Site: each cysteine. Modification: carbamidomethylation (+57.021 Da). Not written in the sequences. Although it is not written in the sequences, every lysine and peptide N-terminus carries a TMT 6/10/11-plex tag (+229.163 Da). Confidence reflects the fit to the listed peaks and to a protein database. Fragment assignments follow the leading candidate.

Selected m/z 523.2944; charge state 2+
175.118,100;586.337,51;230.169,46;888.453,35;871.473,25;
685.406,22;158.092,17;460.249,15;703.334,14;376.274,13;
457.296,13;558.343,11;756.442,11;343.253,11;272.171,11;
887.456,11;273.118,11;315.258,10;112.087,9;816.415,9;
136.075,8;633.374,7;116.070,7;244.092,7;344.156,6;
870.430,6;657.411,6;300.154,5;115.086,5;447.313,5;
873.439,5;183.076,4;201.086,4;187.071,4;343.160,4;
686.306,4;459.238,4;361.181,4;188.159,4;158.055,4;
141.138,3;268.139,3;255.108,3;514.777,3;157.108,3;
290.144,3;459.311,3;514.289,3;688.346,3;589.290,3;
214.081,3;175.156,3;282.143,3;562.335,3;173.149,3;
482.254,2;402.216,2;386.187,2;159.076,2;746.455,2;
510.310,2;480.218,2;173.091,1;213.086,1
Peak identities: 175.12 (y_1 +R) | 290.14 (y_2 +D) | 361.18 (y_3 +A) | 460.25 (y_4 +V) | 589.29 (y_5 +E) | 703.33 (y_6 +N) | 343.25 (b_1 +L) | 457.30 (b_2 +N) | 586.34 (b_3 +E) | 685.41 (b_4 +V) | 756.44 (b_5 +A) | 871.47 (b_6 +D) | 157.11 (y_1-H2O) | 158.09 (y_1-NH3) | 273.12 (y_2-NH3) | 344.16 (y_3-NH3) | 686.31 (y_6-NH3) | 315.26 (a_1) | 558.34 (a_3) | 657.41 (a_4) | 514.29 (precursor-H2O²⁺) | 514.78 (precursor-NH3²⁺) | 159.08 (internal AD-CO) | 187.07 (internal AD) | 244.09 (internal NE) | 282.14 (internal EVA-H2O) | 300.15 (internal EVA) | 343.16 (internal NEV) | 112.09 (imm. R-NH3) | 230.17 (intact tag)
Assignment: LNEVADR - 99%
Mods: only the fixed ones | Calculated mass: 1044.5767 Da | Bonds covered: 6 of 6 | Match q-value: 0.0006 | Precursor neutral mass: 1044.574 Da

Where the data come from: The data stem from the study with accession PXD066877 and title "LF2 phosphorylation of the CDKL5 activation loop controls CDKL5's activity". organism=Chlamydomonas reinhardtii. The digesting enzyme was trypsin. The method of fragmentation was HCD.